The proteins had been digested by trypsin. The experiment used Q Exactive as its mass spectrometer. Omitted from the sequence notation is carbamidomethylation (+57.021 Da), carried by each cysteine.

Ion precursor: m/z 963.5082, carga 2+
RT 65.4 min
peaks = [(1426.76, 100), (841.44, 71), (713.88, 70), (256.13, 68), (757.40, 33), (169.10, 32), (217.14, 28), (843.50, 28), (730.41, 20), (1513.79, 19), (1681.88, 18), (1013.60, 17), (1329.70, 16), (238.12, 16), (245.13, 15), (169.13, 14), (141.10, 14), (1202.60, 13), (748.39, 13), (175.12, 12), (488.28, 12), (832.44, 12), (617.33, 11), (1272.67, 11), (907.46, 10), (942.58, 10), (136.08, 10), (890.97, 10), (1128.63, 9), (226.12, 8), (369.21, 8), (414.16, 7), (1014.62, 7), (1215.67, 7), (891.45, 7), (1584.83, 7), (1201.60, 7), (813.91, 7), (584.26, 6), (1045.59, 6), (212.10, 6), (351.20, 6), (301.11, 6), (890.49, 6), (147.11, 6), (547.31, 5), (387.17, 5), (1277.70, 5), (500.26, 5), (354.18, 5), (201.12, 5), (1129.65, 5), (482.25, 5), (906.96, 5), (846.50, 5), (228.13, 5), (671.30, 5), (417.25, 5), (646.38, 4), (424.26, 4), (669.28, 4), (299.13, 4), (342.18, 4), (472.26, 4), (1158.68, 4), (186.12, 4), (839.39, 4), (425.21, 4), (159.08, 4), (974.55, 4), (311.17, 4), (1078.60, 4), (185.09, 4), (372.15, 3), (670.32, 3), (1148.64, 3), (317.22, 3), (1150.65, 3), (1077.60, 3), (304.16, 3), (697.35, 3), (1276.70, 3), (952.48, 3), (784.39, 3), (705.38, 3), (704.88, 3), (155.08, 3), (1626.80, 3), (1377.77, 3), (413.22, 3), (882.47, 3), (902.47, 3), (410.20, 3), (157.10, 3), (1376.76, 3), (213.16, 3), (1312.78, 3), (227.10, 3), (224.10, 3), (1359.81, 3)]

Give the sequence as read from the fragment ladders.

For precursor m/z 963.5082 and charge 2+: neutral mass 1925.002 Da.

Starting from water plus a proton (19.018), the y series reads from the C-terminus:
y1 175.12: +156.10 = R
y2 304.16: +129.04 = E
y3 417.25: +113.09 = L/I
y4 488.28: +71.03 = A
y5 617.33: +129.05 = E
y6 730.41: +113.08 = L/I
y7 843.50: +113.09 = L/I
y9 1013.60: +170.10 = a gap that may be A + V, or G + L/I (this step gives no order)
y10 1128.63: +115.03 = D
y11 1215.67: +87.04 = S
y12 1272.67: +57.00 = G
y13 1329.70: +57.03 = G
y14 1426.76: +97.06 = P
y15 1513.79: +87.03 = S
y16 1584.83: +71.04 = A
y17 1681.88: +97.05 = P
Intact peptide (MH+) less the final y ion: 244.13 = a gap that may be F + P, or L/I + M (this step gives no order)

b ladder, read from the N-terminal end, beginning with a proton (1.007):
b2 245.13: +244.12 = a gap that may be F + P, or L/I + M (this step gives no order)
b3 342.18: +97.05 = P
b4 413.22: +71.04 = A
b5 500.26: +87.04 = S

So far the sequence reads [gap 244.12]PASPGGSD[gap 170.10]LLEALER, with masses in place of the unread parts. L is written for L/I.

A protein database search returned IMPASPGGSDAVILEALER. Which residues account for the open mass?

The gap of 244.12 is IM, calculated 244.125.
The gap of 170.10 is AV, calculated 170.106.
Its calculated mass is 1924.993 Da, and the precursor gives 1925.002.

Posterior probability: 99%
Peaks accounted for: 1426.76: y14 | 841.44: y17(2+) | 713.88: y14(2+) | 256.13: internal PAS | 757.40: y15(2+) | 169.10: internal PA | 217.14: a2 | 843.50: y7 | 730.41: y6 | 1513.79: y15 | 1681.88: y17 | 1013.60: y9 | 1329.70: y13 | 238.12: internal PAS-H2O | 245.13: b2 | 141.10: internal PA-CO | 748.39: y15-H2O(2+) | 175.12: y1 | 488.28: y4 | 832.44: y17-H2O(2+) | 617.33: y5 | 1272.67: y12 | 907.46: y18(2+) M+1 | 1128.63: y10 | 414.16: internal PGGSD | 1014.62: y9 M+1 | 1215.67: y11 | 1584.83: y16 | 212.10: internal PGG | 387.17: internal MPAS | 500.26: b5 | 482.25: b5-H2O | 906.96: y18(2+) | 417.25: y3 | 299.13: internal SPGG | 342.18: b3 | 472.26: a5 | 159.08: internal AS | 185.09: internal SP | 304.16: y2 | 705.38: y14-H2O(2+) M+1 | 704.88: y14-H2O(2+) | 155.08: internal PG | 413.22: b4 | 410.20: internal PASPG | 157.10: internal SP-CO | 213.16: internal VI